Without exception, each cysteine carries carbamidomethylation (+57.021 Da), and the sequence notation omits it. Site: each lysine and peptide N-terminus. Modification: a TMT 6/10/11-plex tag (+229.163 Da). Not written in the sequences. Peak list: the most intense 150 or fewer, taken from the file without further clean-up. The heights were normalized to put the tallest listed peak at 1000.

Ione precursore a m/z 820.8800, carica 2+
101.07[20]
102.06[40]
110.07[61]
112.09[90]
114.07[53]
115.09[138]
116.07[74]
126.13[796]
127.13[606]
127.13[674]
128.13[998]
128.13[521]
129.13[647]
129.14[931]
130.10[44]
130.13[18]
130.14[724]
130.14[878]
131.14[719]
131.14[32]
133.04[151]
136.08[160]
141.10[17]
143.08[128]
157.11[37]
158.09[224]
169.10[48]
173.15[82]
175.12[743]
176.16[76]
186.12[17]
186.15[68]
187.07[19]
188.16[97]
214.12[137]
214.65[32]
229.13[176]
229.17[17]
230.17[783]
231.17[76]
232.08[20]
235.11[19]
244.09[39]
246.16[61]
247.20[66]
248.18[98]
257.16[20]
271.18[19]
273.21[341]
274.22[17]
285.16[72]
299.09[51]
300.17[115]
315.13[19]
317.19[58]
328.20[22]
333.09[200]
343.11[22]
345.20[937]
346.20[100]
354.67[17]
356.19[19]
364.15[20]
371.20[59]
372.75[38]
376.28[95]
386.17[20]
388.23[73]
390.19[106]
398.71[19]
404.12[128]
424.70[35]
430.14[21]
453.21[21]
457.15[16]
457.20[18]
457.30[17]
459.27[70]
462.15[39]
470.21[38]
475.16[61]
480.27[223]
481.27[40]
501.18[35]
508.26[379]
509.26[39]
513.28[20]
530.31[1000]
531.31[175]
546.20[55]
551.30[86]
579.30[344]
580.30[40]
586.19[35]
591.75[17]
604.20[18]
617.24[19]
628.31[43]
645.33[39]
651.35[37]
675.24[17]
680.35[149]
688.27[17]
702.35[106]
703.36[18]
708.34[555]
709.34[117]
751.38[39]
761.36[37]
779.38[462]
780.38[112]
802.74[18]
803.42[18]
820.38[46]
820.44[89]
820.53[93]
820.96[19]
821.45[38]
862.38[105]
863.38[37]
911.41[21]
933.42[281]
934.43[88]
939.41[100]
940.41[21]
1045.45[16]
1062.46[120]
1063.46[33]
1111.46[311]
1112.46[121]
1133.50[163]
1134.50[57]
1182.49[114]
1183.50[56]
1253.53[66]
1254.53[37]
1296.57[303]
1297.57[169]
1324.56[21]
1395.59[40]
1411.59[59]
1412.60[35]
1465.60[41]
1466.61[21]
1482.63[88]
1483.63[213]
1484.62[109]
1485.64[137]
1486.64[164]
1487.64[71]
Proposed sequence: DYAEACGDAAAAAR
Estimated confidence: 99%
Could also be: n/a
Mods: only the fixed ones
Molecular formula: C64[13C]4H106N19[15N]O25S
Cleavages seen: 13 of 13
Source protein: Mitochondrial import inner membrane translocase subunit Tim29 (Timm29, Q8BGX2)
Residues: 47-60
Order taken from the database: none
Peak assignments: 175.12 y1, 246.16 y2, 317.19 y3, 388.23 y4, 459.27 y5, 530.31 y6, 645.33 y7, 702.35 y8, 862.38 y9, 933.42 y10, 1062.46 y11, 1133.50 y12, 1296.57 y13, 345.20 b1, 508.26 b2, 579.30 b3, 708.34 b4, 779.38 b5, 939.41 b6, 1111.46 b8, 1182.49 b9, 1253.53 b10, 1324.56 b11, 157.11 y1-H2O, 158.09 y1-NH3, 229.13 y2-NH3, 300.17 y3-NH3, 371.20 y4-NH3, 513.28 y6-NH3, 628.31 y7-NH3, 761.36 b5-H2O, 480.27 a2, 551.30 a3, 680.35 a4, 751.38 a5, 911.41 a6, 115.09 internal AA-CO, 143.08 internal AA, 187.07 internal DA, 214.12 internal AAA, 232.08 internal AC, 235.11 internal YA, 244.09 internal GDA, 285.16 internal AAAA, 315.13 internal GDAA, 333.09 internal CGD, 364.15 internal YAE, 404.12 internal ACGD, 102.06 E immonium, 112.09 R-NH3 immonium, 133.04 C(cam) immonium, 136.08 Y immonium, 230.17 intact tag, 126.13 reporter, 127.13 reporter, 127.13 reporter, 128.13 reporter, 128.13 reporter, 129.13 reporter, 129.14 reporter, 130.13 reporter, 130.14 reporter, 130.14 reporter, 131.14 reporter, 131.14 reporter, 231.17 intact tag iso1, 346.20 b1 iso1, 481.27 a2 iso1, 509.26 b2 iso1, 531.31 y6 iso1, 580.30 b3 iso1, 703.36 y8 iso1, 709.34 b4 iso1, 780.38 b5 iso1, 863.38 y9 iso1, 934.43 y10 iso1, 940.41 b6 iso1, 1063.46 y11 iso1, 1112.46 b8 iso1, 1134.50 y12 iso1, 1183.50 b9 iso1, 1254.53 b10 iso1, 1297.57 y13 iso1

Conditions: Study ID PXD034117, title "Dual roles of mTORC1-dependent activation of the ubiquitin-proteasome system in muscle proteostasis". Sampled organism(s): Mus musculus. Sample conditions: material: skeletal muscle. Protease used: trypsin. MS instrument: Q Exactive HF.